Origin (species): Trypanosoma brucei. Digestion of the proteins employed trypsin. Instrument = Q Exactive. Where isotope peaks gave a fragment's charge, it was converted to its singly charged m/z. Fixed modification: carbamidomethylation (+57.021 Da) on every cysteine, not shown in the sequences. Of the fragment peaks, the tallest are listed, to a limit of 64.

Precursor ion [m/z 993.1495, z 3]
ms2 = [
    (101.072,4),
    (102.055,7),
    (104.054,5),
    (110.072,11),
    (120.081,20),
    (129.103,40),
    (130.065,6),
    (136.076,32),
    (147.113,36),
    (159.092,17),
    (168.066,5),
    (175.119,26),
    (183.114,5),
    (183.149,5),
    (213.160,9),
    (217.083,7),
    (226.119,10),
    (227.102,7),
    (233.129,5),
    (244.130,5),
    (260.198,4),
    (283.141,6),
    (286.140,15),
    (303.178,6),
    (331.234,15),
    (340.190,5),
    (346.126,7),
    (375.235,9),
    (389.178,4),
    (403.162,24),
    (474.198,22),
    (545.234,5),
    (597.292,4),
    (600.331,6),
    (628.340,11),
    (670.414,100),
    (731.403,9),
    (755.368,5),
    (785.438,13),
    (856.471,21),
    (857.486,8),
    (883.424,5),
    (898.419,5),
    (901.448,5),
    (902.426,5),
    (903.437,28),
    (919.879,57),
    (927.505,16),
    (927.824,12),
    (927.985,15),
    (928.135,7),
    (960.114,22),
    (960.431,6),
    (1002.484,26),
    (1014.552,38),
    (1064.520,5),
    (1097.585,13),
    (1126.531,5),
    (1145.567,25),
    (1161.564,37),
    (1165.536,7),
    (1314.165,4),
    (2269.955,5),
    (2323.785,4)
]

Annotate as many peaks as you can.
147.113 = y1 +K; 260.198 = y2 +I; 331.234 = y3 +A; 670.414 = y6 +PEL; 785.438 = y7 +D; 856.471 = y8 +A; 927.505 = y9 +A; 1014.552 = y10 +S; 1161.564 = y11 +M(ox); 403.162 = b3 +(pyro)-QQY; 474.198 = b4 +A; 545.234 = b5 +A; 901.448 = b8 +DKL; 1002.484 = b9 +T; 129.103 = y1-H2O; 1097.585 = y11-CH4SO; 883.424 = b8-H2O; 217.083 = internal SE; 227.102 = internal PE; 244.130 = internal DK; 286.140 = internal LGD; 346.126 = internal SEE; 101.072 = Q immonium; 102.055 = E immonium; 104.054 = M immonium; 136.076 = Y immonium

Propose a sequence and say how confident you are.
(pyro)-QQYAADKLTASEELGDLM(ox)SAADPELAIK
Confidence: 0.99

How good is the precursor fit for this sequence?
From the calculated m/z, 993.1497, an error of -0.2 ppm follows.

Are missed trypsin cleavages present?
Number missed: 1, directly after K7.